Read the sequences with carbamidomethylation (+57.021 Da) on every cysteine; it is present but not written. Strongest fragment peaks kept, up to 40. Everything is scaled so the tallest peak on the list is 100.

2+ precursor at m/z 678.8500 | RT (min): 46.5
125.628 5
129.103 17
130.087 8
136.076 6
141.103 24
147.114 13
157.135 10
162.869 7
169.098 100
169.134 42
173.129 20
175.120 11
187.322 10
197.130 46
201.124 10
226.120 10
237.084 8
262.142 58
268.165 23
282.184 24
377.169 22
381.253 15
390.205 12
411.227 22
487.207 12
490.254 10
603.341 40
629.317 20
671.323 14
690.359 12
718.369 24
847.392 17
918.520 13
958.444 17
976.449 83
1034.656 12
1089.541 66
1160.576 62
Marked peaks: 147.114: y1 +K, 262.142: y2 +D, 377.169: y3 +D, 490.254: y4 +L, 603.341: y5 +L, 718.369: y6 +N[Deamidated], 976.449: y8 +EE, 1089.541: y9 +I, 1160.576: y10 +A, 629.317: y11^2 +P, 197.130: b2 +VP, 268.165: b3 +A, 381.253: b4 +I, 129.103: y1-H2O, 130.087: y1-NH3, 958.444: y8-H2O, 169.134: a2, 141.103: internal-PA-CO, 169.098: internal-PA, 282.184: internal-PAI, 411.227: internal-PAIE, 487.207: internal-IEEN[Deamidated]
Peptide call: VPAIEEN[Deamidated]LLDDK
Chance of being right: 99%
Modified residues: deamidation on N7
Molecular formula: C59H97N13O23
Calculated monoisotopic mass: 1355.6820 Da
Explained intensity: 81%
Bonds covered: 10 of 11
From protein: CREB-regulated transcription coactivator 2 (CRTC2, Q53ET0)
Protein positions: 213-224
Taxon: Homo sapiens
Measured neutral mass: 1355.685 Da
Residues whose order the peaks leave open: none

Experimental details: Organism of origin: Homo sapiens. The peptides come from proteins digested with trypsin. The fragmentation method was HCD.